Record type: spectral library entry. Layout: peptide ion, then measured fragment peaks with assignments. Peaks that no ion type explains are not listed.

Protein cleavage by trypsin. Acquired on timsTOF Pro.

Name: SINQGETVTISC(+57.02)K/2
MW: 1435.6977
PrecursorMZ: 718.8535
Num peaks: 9
394.175 56 y3
608.305 100 y5
610.283 30 y11-NH3(2+)
610.783 39 y11-NH3(2+) isotope
707.373 47 y6
713.310 30 b7-NH3
808.421 36 y7
930.444 21 b9
994.486 80 y9
Confidence: high